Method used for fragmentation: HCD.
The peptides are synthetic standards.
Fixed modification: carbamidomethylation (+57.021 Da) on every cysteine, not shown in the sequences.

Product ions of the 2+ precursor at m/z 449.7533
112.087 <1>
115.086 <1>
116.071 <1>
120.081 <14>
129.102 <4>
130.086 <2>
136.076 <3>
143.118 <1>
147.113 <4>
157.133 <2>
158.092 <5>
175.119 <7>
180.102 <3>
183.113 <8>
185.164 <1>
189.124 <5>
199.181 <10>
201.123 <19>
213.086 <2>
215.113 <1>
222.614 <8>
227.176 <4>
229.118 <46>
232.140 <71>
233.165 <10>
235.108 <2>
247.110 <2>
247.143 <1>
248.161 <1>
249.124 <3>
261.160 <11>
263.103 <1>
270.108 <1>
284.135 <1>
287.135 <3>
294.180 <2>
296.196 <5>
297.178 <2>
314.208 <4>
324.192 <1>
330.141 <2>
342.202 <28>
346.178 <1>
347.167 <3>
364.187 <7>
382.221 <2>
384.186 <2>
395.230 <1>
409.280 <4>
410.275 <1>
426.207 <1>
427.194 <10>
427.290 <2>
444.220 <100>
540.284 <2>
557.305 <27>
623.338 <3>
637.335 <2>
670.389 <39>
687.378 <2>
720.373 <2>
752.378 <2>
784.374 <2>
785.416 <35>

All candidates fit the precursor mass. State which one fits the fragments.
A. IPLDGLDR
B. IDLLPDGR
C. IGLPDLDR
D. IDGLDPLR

B
How many b and y ions does each candidate match? 2 for A, 10 for B, 2 for C and 4 for D.

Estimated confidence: very strong
Ion assignments: 175.119 (y1) | 232.140 (y2) | 347.167 (y3) | 444.220 (y4) | 222.614 (y4++) | 557.305 (y5) | 670.389 (y6) | 785.416 (y7) | 229.118 (b2) | 342.202 (b3) | 158.092 (y1-NH3) | 215.113 (y2-NH3) | 330.141 (y3-NH3) | 426.207 (y4-H2O) | 427.194 (y4-NH3) | 324.192 (b3-H2O) | 201.123 (a2) | 314.208 (a3) | 199.181 (int LL-CO) | 213.086 (int PD) | 227.176 (int LL) | 270.108 (int PDG) | 112.087 (imm(R-NH3))